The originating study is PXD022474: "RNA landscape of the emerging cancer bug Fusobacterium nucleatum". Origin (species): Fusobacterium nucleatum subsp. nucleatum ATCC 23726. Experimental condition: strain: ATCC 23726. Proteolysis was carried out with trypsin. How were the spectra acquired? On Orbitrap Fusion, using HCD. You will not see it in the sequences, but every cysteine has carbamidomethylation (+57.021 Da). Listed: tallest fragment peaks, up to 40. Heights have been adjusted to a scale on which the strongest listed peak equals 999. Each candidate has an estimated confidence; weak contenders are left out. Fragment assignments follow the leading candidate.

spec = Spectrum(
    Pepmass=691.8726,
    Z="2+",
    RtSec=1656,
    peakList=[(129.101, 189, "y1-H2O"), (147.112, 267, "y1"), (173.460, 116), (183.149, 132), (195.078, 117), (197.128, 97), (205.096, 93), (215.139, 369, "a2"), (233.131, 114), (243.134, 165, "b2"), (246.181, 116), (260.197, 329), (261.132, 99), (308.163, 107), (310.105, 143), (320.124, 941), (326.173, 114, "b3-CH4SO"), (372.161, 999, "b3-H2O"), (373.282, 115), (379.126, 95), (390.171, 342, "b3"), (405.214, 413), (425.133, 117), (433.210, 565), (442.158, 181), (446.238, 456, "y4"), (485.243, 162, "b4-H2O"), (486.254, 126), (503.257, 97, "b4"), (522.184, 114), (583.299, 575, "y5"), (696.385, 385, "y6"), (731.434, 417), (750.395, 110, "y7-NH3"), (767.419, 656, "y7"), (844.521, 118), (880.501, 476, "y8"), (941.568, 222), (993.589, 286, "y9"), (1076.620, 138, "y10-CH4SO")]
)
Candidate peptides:
#1 ELM[Oxidation]LLALHGQNK (0.90)
Modified residues: oxidation on M3; Theoretical neutral mass: 1381.7388 Da; Matched intensity: 54%; Bond coverage: 8 of 11; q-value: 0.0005; Species: Fusobacterium nucleatum; Neutral mass: 1381.731 Da